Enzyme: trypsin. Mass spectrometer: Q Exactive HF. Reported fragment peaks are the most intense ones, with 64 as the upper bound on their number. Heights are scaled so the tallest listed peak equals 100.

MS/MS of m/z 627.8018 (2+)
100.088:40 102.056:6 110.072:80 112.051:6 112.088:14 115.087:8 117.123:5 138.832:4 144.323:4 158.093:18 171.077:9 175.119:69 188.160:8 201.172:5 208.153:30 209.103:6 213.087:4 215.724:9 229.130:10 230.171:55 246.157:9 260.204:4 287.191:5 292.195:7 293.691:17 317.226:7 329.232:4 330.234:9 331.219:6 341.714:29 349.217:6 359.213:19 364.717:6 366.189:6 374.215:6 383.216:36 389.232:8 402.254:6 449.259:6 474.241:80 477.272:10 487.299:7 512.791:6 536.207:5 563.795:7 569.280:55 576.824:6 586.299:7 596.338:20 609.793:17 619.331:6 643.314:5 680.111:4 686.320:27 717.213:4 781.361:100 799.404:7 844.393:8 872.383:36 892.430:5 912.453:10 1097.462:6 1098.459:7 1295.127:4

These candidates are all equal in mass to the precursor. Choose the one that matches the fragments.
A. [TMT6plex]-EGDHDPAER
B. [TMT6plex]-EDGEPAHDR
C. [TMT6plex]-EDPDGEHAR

[TMT6plex]-EDPDGEHAR, choice C.

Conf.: very strong, 99%
Peaks accounted for:
mz,ion
781.361,y(7)
474.241,b(2)
110.072,imm(H)
175.119,y(1)
230.171,whole tag
569.280,y(5)
872.383,b(6)
383.216,y(3)
686.320,b(4)
359.213,b(1)
158.093,y(1)-NH3
112.088,imm(R-NH3)
229.130,y(2)-NH3
246.157,y(2)
844.393,a(6)
209.103,internal-HA
331.219,a(1)
366.189,y(3)-NH3
102.056,imm(E)
536.207,internal-PDGEH
213.087,internal-DP